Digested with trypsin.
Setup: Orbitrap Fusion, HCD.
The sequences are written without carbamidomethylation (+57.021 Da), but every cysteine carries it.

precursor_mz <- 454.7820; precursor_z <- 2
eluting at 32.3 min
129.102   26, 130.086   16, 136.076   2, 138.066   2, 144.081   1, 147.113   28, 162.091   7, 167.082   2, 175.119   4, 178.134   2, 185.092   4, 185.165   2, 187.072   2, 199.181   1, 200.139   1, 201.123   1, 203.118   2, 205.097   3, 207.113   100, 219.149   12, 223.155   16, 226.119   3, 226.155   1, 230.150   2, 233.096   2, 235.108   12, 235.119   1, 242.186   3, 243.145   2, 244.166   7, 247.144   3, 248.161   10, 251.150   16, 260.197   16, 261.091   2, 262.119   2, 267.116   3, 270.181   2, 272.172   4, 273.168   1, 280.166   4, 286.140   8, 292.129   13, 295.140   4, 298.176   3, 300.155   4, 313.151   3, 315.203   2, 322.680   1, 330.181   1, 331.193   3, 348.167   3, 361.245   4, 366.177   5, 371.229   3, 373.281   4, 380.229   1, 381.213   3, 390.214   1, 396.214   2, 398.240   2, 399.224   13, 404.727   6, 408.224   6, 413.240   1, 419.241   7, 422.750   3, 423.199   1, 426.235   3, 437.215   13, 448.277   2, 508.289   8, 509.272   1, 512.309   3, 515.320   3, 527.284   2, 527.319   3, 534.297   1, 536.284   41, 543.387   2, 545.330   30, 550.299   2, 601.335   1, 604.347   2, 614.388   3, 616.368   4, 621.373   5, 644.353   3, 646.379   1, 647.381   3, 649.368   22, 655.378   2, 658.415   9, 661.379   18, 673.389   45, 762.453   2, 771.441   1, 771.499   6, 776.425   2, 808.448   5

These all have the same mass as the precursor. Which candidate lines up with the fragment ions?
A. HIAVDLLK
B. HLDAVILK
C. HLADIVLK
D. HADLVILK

Answer: B (HLDAVILK). Ion types: b and y; matched: 9 for A, 12 for B, 9 for C and 8 for D.

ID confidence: secure
Marked peaks:
m/z 536.284: b5
m/z 147.113: y1
m/z 129.102: y1-H2O
m/z 649.368: b6
m/z 251.150: b2
m/z 260.197: y2
m/z 130.086: y1-NH3
m/z 223.155: a2
m/z 399.224: LDAV internal
m/z 437.215: b4
m/z 658.415: y6
m/z 508.289: a5
m/z 286.140: DAV internal
m/z 771.499: y7
m/z 621.373: a6
m/z 366.177: b3
m/z 373.281: y3
m/z 300.155: LDA internal
m/z 348.167: b3-H2O
m/z 242.186: y2-H2O
m/z 543.387: y5
m/z 762.453: b7
Likely also present: SFGAPSITK (2+, m/z 454.25): b2 235.108, y2 248.161, b3 292.129, y3 361.245, y4 448.277, y5 545.330, y6 616.368, y7 673.389